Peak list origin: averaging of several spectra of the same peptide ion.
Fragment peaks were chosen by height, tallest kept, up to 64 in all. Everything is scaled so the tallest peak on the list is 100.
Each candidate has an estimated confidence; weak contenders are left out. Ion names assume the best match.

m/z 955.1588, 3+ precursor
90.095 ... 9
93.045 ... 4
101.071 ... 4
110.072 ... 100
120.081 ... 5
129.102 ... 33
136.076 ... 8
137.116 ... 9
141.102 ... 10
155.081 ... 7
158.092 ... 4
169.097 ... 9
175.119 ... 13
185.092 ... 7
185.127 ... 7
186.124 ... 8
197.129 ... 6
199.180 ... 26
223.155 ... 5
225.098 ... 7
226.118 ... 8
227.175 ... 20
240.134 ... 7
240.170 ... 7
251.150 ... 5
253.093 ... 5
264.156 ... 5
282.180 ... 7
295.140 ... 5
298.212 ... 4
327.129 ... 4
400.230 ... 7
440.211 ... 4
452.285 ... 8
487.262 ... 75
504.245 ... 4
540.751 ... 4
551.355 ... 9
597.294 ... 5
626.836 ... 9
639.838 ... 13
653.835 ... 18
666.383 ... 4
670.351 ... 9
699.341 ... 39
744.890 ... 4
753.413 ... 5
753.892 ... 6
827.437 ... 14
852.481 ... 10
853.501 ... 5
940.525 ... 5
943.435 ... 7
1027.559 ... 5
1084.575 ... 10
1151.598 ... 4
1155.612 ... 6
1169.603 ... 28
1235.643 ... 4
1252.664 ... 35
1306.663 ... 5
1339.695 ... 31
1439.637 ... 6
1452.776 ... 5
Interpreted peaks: [(110.072, "H immonium"), (141.102, "PA-28 internal"), (158.092, "y(1)-17"), (169.097, "PA internal"), (175.119, "y(1)"), (185.092, "SP internal"), (185.127, "LA internal"), (199.180, "a(2)"), (223.155, "HI-28 internal"), (225.098, "DH-28 internal"), (226.118, "PAG internal"), (227.175, "b(2)"), (251.150, "HI internal"), (253.093, "DH internal"), (298.212, "b(3)"), (400.230, "y(4)"), (487.262, "y(5)"), (626.836, "y(13)(2+)"), (670.351, "y(14)(2+)"), (699.341, "y(7)"), (827.437, "y(8)"), (940.525, "y(9)"), (1027.559, "y(10)"), (1084.575, "y(11)"), (1155.612, "y(12)"), (1235.643, "y(13)-17"), (1252.664, "y(13)"), (1339.695, "y(14)"), (1452.776, "y(15)")]
Top hit: ILAM(cam)LGDSVTTDHISPAGSIKPDSPAGR (prob. 0.55); ILAMLGDSVTTDH(cam)ISPAGSIKPDSPAGR (prob. 0.25); ILAMLGD(cam)SVTTDHISPAGSIKPDSPAGR (prob. 0.10); ILAMLGDSVTTD(cam)HISPAGSIKPDSPAGR (prob. 0.05)
Too few site-determining ions to place the modification firmly.
Source protein: Aconitate hydratase A (acnA, P25516); Location: 664-691

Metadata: The analysed material came from Escherichia coli. Frag. method: HCD.